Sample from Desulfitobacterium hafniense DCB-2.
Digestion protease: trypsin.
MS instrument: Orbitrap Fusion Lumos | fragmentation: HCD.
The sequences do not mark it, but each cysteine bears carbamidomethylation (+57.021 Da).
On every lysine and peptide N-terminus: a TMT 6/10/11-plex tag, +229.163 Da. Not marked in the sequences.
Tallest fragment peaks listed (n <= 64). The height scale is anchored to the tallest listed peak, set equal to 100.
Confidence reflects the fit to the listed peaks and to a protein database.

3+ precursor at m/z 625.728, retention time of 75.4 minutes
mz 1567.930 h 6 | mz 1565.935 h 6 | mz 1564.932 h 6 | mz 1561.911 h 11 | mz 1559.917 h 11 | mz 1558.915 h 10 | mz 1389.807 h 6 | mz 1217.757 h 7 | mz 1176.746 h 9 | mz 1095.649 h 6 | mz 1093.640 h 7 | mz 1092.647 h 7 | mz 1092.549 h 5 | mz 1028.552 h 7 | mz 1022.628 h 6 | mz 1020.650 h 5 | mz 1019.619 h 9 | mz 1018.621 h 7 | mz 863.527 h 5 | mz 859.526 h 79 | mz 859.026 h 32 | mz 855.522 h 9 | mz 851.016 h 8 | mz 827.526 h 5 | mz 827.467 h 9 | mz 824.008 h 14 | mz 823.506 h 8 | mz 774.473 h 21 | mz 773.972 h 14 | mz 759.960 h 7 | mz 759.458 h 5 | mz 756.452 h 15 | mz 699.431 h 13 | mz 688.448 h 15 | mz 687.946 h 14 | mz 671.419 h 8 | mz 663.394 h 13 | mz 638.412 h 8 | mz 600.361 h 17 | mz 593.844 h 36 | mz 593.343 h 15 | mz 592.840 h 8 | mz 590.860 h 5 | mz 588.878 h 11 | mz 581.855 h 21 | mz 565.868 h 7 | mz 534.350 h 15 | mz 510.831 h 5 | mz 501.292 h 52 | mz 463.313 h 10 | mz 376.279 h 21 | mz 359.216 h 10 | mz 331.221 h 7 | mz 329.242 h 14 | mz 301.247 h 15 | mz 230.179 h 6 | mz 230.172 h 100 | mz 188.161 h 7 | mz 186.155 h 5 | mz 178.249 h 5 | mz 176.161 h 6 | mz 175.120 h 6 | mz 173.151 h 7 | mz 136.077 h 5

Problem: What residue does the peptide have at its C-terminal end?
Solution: K = lysine.

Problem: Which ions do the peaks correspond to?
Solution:
  376.279 y(1)
  463.313 y(2)
  534.350 y(3)
  663.394 y(4)
  1020.650 y(5)
  510.831 y(5)^2
  1176.746 y(7)
  588.878 y(7)^2
  638.412 y(8)^2
  687.946 y(9)^2
  773.972 y(11)^2
  329.242 b(1)
  501.292 b(3)
  600.361 b(4)
  699.431 b(5)
  756.452 b(6)
  855.522 b(7)
  671.419 b(9)^2
  301.247 a(1)
  827.526 a(7)
  230.172 intact tag
  688.448 y(9)^2 M+1
  774.473 y(11)^2 M+1

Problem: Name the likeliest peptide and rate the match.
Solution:
- VGDVVGVKEASK (near certain, 99%)